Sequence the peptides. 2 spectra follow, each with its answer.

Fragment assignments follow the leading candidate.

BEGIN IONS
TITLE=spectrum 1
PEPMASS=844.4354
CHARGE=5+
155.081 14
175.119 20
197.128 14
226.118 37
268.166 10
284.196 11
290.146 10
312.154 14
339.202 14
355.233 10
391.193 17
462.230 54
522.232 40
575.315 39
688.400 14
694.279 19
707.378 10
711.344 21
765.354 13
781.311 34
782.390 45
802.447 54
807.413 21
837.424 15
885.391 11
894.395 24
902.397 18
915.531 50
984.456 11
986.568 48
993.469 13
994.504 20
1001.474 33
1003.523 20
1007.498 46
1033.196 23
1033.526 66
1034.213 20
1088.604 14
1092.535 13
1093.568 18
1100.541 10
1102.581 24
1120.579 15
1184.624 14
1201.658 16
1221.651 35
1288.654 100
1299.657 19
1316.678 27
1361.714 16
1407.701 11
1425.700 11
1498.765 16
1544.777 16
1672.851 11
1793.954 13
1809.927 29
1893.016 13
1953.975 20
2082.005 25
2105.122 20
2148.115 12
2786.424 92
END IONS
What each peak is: b2 = 155.081, int PV = 197.128, int PQ = 226.118, b3 = 268.166, int PVD = 312.154, int PQL = 339.202, y5 = 522.232, y7 = 694.279, b6 = 711.344, b7-NH3 = 765.354, y8 = 781.311, b7 = 782.390, y9 = 894.395, y10 = 993.469, b9 = 1007.498, y29^3 = 1033.196, y29^3+i = 1033.526, y11 = 1092.535, b10-H2O = 1102.581, b10 = 1120.579, y13 = 1288.654, b12-NH3 = 1299.657, b12 = 1316.678, y14-H2O = 1407.701, y14 = 1425.700, y34-NH3^2 = 1809.927, y19 = 1953.975, y26 = 2786.424
Candidate peptides: {"GPIWQEAPQLPVDPHRDTILSAIEQHPVVVISGDTGC(cam)GK with an M+1 precursor": "probable"}

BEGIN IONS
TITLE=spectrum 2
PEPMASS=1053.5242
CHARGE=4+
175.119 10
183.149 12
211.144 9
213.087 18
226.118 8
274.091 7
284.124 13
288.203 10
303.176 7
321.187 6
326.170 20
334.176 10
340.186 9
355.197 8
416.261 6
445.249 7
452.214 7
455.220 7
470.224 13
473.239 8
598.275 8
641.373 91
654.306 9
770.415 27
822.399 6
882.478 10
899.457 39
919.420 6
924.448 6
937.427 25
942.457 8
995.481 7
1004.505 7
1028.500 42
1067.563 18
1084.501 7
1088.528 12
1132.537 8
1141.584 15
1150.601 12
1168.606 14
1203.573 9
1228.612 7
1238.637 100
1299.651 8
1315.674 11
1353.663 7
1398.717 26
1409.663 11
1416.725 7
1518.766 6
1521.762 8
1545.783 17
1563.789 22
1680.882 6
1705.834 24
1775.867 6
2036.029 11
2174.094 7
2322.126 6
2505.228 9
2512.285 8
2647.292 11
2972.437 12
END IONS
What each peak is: y1 = 175.119, int PL-CO = 183.149, int PL = 211.144, int PD = 213.087, int PQ = 226.118, int PAD = 284.124, y2 = 303.176, y5^2 = 321.187, int PDL = 326.170, b3 = 334.176, int PLE = 340.186, int PEK = 355.197, y3 = 416.261, int DPLE = 455.220, int PEKD = 470.224, int FPDL = 473.239, int PLEEE = 598.275, y5 = 641.373, int PEKDPS = 654.306, y6 = 770.415, b8 = 882.478, y7 = 899.457, y8 = 1028.500, b10 = 1067.563, y9 = 1141.584, b11-H2O = 1150.601, b11 = 1168.606, y10 = 1238.637, b12 = 1315.674, y11 = 1353.663, b13-H2O = 1398.717, b13 = 1416.725, y13 = 1521.762, b14-H2O = 1545.783, b14 = 1563.789, y15 = 1705.834, b16 = 1775.867, b18 = 2036.029, y20 = 2322.126, b22 = 2505.228, y23 = 2647.292, b27 = 2972.437
Candidate peptides: {"VAYVQLAHGQTFTFPDLFPEKDPSPADPLEEEPQLQR with an M+1 precursor": "secure"}

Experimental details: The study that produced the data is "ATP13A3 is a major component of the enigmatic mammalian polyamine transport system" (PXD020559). Taxonomy: Cricetulus griseus. The study asks why mutant Chinese hamster ovary cells (CHO-MG) take up less polyamine and resist the polyamine synthesis inhibitor MGBG. Label-free membrane proteomics compared four biological replicates each of wild-type CHO and CHO-MG cells, alongside genome sequencing and knockdown or complementation of ATP13A3. Conditions of this sample: strain: CHO cells; material: cells; extract: membrane fraction. Digestion protease: trypsin. MS instrument: Q Exactive HF. Charge deconvolution was applied to those fragments whose charge was readable.